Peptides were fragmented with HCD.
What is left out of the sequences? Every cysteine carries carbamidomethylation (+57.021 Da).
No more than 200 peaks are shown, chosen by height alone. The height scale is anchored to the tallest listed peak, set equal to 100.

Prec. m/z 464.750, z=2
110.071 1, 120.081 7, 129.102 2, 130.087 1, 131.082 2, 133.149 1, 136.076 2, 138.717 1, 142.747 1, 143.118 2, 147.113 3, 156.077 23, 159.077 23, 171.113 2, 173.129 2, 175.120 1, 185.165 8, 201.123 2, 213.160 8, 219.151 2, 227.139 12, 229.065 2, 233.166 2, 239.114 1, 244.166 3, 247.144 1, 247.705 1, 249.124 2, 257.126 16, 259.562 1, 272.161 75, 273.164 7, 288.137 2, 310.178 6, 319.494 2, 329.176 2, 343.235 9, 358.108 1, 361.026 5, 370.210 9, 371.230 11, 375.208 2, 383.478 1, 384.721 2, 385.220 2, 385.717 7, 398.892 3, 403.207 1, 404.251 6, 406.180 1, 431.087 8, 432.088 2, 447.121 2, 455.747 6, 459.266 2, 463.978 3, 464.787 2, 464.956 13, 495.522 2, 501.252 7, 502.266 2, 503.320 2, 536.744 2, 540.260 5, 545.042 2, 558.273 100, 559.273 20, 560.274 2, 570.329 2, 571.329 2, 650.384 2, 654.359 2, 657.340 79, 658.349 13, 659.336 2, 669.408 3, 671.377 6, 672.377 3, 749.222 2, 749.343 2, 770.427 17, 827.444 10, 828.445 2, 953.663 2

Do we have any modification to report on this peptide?
No.

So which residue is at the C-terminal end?
That is histidine (H).

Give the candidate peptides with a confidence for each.
TGLVGMLTH (confidence 0.99)

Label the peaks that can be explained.
110.071: H immonium
131.082: a2
143.118: internal GL-CO
156.077: y1
159.077: b2
171.113: internal GL
185.165: internal LV-CO
213.160: internal LV
239.114: y2-H2O
244.166: a3
257.126: y2
272.161: b3
273.164: b3 13C
288.137: internal VGM
329.176: y6++
343.235: a4
370.210: y3
371.230: b4
385.717: y7++
455.747: prec-H2O++
501.252: y4
540.260: y5-H2O
558.273: y5
559.273: y5 13C
560.274: y5 13C2
657.340: y6
658.349: y6 13C
770.427: y7
827.444: y8
828.445: y8 13C

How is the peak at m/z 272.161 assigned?
At m/z 272.161 the ion is b3, which denotes the first 3 residues (TGL), charge 1+.

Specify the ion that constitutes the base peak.
The m/z 558.273 peak is y5, meaning the last 5 residues (GMLTH), charge 1+.

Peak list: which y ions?
y1, y2, y3, y4, y5, y6, y7 and y8.

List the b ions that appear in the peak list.
b2, b3 and b4.